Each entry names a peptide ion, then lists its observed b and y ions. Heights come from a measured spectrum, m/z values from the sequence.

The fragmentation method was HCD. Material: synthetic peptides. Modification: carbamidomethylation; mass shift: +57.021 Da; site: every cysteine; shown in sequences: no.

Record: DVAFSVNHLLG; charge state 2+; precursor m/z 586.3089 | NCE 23
peak_mz 189.123, h 22, id y2
peak_mz 215.103, h 100, id b2
peak_mz 286.140, h 92, id b3
peak_mz 302.207, h 1, id y3
peak_mz 370.208, h 1, id y7^2
peak_mz 433.208, h 21, id b4
peak_mz 435.709, h 16, id b8^2
peak_mz 439.266, h 4, id y4
peak_mz 443.743, h 11, id y8^2
peak_mz 479.261, h 26, id y9^2
peak_mz 492.251, h 23, id b9^2
peak_mz 520.240, h 8, id b5
peak_mz 528.795, h 1, id y10^2
peak_mz 548.793, h 22, id b10^2
peak_mz 553.309, h 16, id y5
peak_mz 619.309, h 2, id b6
peak_mz 652.378, h 16, id y6
peak_mz 733.352, h 1, id b7
peak_mz 739.410, h 75, id y7
peak_mz 870.410, h 13, id b8
peak_mz 886.478, h 59, id y8
peak_mz 957.515, h 72, id y9
peak_mz 983.495, h 44, id b9

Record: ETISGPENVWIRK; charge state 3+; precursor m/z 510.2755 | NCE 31
peak_mz 147.113, h 36, id y1
peak_mz 231.098, h 4, id b2
peak_mz 303.214, h 9, id y2
peak_mz 416.298, h 3, id y3
peak_mz 521.296, h 38, id y8^2
peak_mz 549.806, h 57, id y9^2
peak_mz 593.322, h 100, id y10^2
peak_mz 602.377, h 24, id y4
peak_mz 649.864, h 18, id y11^2
peak_mz 701.446, h 9, id y5
peak_mz 815.489, h 12, id y6
peak_mz 944.531, h 5, id y7

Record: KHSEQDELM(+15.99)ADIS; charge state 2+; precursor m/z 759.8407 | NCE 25
peak_mz 110.071, h 1, id immonium H
peak_mz 219.134, h 4, id y2
peak_mz 266.161, h 3, id b2
peak_mz 405.198, h 1, id y4
peak_mz 484.228, h 3, id b8^2
peak_mz 552.233, h 1, id y5
peak_mz 557.745, h 15, id b9^2
peak_mz 593.264, h 8, id b10^2
peak_mz 610.294, h 2, id b5
peak_mz 650.777, h 100, id b11^2
peak_mz 707.319, h 35, id b12^2
peak_mz 725.321, h 3, id b6
peak_mz 854.364, h 4, id b7
peak_mz 967.448, h 8, id b8
peak_mz 1114.483, h 4, id b9
peak_mz 1185.521, h 3, id b10
peak_mz 1300.547, h 6, id b11